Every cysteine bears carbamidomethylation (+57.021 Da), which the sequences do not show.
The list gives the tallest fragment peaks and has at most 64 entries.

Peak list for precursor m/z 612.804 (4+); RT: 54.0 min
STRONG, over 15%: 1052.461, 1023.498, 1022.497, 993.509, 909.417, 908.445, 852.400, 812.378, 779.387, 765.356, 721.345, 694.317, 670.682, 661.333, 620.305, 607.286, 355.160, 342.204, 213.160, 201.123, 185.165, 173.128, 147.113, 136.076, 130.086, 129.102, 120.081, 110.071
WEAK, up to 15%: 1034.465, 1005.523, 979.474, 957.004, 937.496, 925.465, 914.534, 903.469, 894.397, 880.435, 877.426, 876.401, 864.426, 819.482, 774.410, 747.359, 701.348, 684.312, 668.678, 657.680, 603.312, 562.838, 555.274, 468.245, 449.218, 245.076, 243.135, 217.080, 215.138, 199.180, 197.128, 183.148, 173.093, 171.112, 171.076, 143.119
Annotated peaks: y(1) +K 147.11, y(4) +GNM 449.22, y(6) +GT 607.29, y(7) +S 694.32, y(8) +A 765.36, y(9) +E 894.40, y(11) +GT 1052.46, b(2) +VI 213.16, y(1)-H2O 129.10, y(1)-NH3 130.09, a(2) 185.17, int. PAAD 355.16, int. PAADL 468.25, int. PAADLS 555.27
Top candidate: VIPAADLSEQISTAGTEASGTGNMK (0.90)
Mods: none | Calculated mass: 2447.1850 Da | Matched intensity: 29% | Residues whose order the peaks leave open: V1-I2, P3-A14, G15-T16, G20-T21, G22-M24

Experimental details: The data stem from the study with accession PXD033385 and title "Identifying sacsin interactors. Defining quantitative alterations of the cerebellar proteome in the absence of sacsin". The study covers Homo sapiens and Mus musculus. The sample: strain: C57BL/6; material: cerebellum; genotype: Sacs knockout; extract: whole tissue lysate (8 M urea); method: Orbitrap Exploris 480. Digestion enzyme: trypsin. Spectra were acquired by HCD fragmentation.